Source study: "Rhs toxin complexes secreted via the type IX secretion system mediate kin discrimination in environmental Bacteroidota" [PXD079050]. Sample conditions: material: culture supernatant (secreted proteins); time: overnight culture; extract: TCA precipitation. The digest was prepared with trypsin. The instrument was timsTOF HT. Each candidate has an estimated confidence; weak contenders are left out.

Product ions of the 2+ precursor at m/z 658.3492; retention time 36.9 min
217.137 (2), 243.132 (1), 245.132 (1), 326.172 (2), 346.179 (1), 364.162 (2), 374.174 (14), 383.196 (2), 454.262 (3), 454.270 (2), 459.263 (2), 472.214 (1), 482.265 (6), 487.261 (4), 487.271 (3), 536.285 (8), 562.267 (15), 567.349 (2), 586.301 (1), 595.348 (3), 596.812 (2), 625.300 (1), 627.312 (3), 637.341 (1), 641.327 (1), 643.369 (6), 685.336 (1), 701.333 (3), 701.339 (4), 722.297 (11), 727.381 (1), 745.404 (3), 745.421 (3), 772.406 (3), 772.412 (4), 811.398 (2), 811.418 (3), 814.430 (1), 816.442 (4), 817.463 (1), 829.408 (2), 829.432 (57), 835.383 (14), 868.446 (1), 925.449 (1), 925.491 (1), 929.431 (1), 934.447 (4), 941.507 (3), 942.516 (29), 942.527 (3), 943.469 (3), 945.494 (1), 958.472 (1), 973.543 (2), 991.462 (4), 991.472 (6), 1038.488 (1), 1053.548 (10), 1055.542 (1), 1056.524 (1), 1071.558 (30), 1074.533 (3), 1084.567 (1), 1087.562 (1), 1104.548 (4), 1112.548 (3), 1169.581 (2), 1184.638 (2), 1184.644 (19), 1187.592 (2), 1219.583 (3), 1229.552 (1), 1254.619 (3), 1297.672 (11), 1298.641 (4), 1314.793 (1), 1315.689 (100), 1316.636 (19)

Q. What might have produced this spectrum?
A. MLEIGERPWGK
Match confidence: 99%

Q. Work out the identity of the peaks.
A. {"a2": 217.137, "b2": 245.132, "a3": 346.179, "b3": 374.174, "a4": 459.263, "b4": 487.261, "y9++": 536.285, "y5": 643.369, "y6": 772.412, "b7-H2O": 811.418, "b7": 829.432, "y8-NH3": 925.491, "y8": 942.516, "y9-H2O": 1053.548, "y9": 1071.558, "a9": 1084.567, "b9": 1112.548, "b10": 1169.581, "y10": 1184.644, "p": 1315.689}

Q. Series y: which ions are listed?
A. y5, y6, y8, y9 and y10.

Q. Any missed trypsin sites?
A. Zero.